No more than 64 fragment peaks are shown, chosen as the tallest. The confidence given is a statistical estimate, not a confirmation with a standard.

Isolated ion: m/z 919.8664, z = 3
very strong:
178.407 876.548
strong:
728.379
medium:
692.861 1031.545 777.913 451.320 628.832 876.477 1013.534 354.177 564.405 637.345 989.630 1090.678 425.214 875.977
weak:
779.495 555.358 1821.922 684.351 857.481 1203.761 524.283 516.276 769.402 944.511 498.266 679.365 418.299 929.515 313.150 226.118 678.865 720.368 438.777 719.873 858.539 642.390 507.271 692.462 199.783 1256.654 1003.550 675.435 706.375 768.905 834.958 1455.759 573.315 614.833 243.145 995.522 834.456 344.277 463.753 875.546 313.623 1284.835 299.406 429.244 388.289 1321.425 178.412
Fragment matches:
y1 451.320
y2 564.405
y3 692.462
y4 779.495
y5 876.548
y5++ 438.777
y6 989.630
y7 1090.678
y8 1203.761
b1 418.299
b2 555.358
b3 642.390
b5 857.481
b5++ 429.244
b6 944.511
b7 1031.545
b7++ 516.276
b9 1256.654
b9++ 628.832
b10++ 692.861
b11 1455.759
b11++ 728.379
b12++ 777.913
b13++ 834.456
y3-NH3 675.435
y5-H2O 858.539
b6-H2O++ 463.753
b7-H2O 1013.534
b7-H2O++ 507.271
b10-NH3++ 684.351
b11-NH3++ 719.873
b12-H2O++ 768.905
b12-NH3++ 769.402
b14-H2O++ 875.977
a7 1003.550
int PQ 226.118
int SPQ 313.150
int PQQ 354.177
int PQQA 425.214
int PQQAV 524.283
b11-NH3++ 13C 720.368
b13++ 13C 834.958
b14-H2O++ 13C 876.477
Sequence: [TMTpro]-IHSSQSSPQQAVLTIPSQLK[TMTpro] (0.99)
Modified residues: a TMTpro tag on the N-terminus and a TMTpro tag on K20
Molecular formula: C109[13C]14H207N29[15N]4O37
Calculated mass: 2756.5682 Da
Precursor mass error: +3.3 ppm
Backbone bonds with an ion: 17 of 19
Source protein: YEATS domain-containing protein 2 (YEATS2, Q9ULM3)
Protein positions: 1037-1056
Protein's organism: Homo sapiens
Observed mass: 2756.577 Da
Stretches of unproven order: S4-Q5, P8-Q9

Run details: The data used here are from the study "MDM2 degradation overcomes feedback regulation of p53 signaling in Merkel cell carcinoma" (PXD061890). The sample originates from Homo sapiens. Proteins were cut into peptides with trypsin. Acquisition: HCD on Orbitrap Fusion Lumos.